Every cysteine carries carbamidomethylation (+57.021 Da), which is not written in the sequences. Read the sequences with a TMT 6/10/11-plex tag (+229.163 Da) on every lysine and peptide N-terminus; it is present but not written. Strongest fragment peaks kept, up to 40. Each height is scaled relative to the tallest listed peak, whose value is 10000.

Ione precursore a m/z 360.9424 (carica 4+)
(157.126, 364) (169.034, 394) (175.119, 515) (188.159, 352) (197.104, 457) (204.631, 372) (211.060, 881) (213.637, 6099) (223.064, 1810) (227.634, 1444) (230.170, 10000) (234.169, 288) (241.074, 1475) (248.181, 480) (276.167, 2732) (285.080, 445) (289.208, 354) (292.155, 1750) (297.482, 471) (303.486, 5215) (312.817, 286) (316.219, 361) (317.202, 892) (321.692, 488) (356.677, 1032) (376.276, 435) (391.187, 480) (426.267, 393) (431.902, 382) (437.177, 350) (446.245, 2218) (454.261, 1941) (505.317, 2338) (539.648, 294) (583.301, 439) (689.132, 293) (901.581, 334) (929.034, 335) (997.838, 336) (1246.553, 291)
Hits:
1. SHEESHKE	99%
PTMs: only the fixed ones | Chemical formula: C55[13C]8H99N15[15N]2O21 | Precursor mass error: -0.4 ppm | Matched intensity: 45% | Cleavages seen: 7 of 7 | Protein: Protein S100-A8 (S100A8, P05109) | Residues: 86-93 | Organism: Homo sapiens | Precursor neutral mass: 1439.740 Da
Fragment matches: 227.634 = b2(2+) | 230.170 = whole tag | 289.208 = a1 | 292.155 = b3(2+) | 312.817 = b6(3+) | 317.202 = b1 | 321.692 = y3(2+) | 356.677 = b4(2+) | 391.187 = b5-H2O(2+) | 426.267 = a2 | 431.902 = b7(3+) | 454.261 = b2 | 505.317 = y2 | 583.301 = b3

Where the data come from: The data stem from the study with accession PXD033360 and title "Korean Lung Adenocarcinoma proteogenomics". Sample species: Homo sapiens. Conditions of this sample: material: lung tissue; clinical group: never-smoker lung adenocarcinoma without EGFR or ALK alteration; extract: tryptic peptides, high-pH reversed-phase fraction, global proteome; fraction: 11. Cleavage enzyme: trypsin. Data were collected with HCD fragmentation on Q Exactive.